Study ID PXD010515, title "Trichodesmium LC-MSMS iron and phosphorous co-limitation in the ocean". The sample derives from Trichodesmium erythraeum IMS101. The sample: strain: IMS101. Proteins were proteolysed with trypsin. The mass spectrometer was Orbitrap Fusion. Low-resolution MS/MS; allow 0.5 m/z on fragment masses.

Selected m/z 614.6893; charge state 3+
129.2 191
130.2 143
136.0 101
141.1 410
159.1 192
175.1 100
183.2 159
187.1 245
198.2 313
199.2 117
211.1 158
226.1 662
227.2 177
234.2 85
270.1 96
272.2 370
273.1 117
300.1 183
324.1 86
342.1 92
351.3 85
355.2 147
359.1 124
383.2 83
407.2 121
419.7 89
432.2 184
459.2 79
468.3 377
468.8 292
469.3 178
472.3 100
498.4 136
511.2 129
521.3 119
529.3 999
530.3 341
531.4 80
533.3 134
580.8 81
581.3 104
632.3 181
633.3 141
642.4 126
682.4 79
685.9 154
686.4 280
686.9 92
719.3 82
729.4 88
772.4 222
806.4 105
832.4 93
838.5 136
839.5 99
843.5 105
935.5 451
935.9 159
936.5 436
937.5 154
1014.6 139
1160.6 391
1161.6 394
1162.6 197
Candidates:
1. LWGDPLPKPPVLPPTSK [confident]
Modified residues: none
Elemental formula: C89H140N20O22
Precursor mass error: +0.5 ppm
Share of listed intensity explained: 39%
Backbone bonds with an ion: 9 of 16
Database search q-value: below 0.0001
Source protein: Lysozyme (Tery_4180, Q10X39)
Location: 236-252
Protein's organism: Trichodesmium erythraeum
Precursor neutral mass: 1841.046 Da
What each peak is: 159.1 (imm W), 234.2 (y2), 272.2 (a2), 300.1 (b2), 419.7 (y8^2+), 432.2 (y4), 459.2 (y9-H2O^2+), 468.3 (y9^2+), 472.3 (b4), 529.3 (y5), 530.3 (y5 isotope), 581.3 (y11^2+), 642.4 (y6), 682.4 (b6), 686.4 (y13^2+), 772.4 (y15^2+), 838.5 (y8), 935.5 (y9), 1160.6 (y11)